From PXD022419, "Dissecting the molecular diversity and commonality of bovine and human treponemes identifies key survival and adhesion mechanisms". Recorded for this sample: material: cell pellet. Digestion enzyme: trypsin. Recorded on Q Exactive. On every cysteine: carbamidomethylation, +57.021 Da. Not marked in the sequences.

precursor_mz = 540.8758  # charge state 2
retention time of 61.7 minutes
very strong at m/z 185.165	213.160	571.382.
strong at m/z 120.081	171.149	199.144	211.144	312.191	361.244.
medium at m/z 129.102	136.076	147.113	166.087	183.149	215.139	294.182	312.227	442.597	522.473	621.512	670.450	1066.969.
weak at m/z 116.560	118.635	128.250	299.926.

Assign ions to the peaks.
129.102 (y1-H2O) | 147.113 (y1) | 171.149 (internal VV-CO) | 183.149 (internal PI-CO) | 185.165 (a2) | 199.144 (internal VV) | 211.144 (internal PI) | 213.160 (b2) | 215.139 (internal IT) | 294.182 (internal PIT-H2O) | 312.191 (internal PIT) | 312.227 (b3) | 361.244 (y3) | 571.382 (y5) | 670.450 (y6)

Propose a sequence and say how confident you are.
1. LVVVVPITLK (high)

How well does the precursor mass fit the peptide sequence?
The calculated m/z is 540.8732, so the error is +4.8 ppm.

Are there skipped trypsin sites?
No missed cleavages.